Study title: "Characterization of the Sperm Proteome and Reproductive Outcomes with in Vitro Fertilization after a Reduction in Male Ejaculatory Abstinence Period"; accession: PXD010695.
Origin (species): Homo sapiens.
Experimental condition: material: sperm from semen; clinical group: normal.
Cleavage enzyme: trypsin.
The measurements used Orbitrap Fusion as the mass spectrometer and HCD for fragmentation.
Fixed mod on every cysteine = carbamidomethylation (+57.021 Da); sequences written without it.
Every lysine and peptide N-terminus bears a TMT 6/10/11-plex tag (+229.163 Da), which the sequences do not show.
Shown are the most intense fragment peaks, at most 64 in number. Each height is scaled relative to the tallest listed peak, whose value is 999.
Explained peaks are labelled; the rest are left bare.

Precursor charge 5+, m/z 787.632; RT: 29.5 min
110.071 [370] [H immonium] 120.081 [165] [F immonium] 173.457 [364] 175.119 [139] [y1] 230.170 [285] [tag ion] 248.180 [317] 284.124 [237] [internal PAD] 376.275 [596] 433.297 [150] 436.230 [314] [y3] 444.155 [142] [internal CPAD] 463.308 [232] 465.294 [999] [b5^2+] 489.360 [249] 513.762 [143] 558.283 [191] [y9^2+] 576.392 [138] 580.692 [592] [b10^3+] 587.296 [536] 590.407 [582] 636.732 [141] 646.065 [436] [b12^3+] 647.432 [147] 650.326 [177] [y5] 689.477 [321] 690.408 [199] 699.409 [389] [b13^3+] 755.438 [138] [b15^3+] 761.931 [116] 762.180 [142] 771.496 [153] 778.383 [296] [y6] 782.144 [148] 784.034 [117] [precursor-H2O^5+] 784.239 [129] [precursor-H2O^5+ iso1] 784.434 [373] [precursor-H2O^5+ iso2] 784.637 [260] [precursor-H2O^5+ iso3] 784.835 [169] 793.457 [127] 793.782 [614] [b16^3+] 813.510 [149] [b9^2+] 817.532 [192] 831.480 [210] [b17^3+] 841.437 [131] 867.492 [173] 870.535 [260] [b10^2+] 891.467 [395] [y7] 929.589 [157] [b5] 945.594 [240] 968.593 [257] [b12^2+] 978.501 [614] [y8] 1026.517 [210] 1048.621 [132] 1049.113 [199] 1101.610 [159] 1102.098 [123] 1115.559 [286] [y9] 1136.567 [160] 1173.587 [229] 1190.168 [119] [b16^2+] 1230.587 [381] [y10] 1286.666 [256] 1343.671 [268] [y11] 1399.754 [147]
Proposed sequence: KLGGDPEKINPVCPADLVIDHSIQVDFNR (confidence 99%)
PTMs: only the fixed ones
Formula: C166[13C]12H288N43[15N]3O51S
Share of listed intensity explained: 56%
Bonds covered: 17 of 28
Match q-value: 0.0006
Species: Homo sapiens
Precursor neutral mass: 3933.124 Da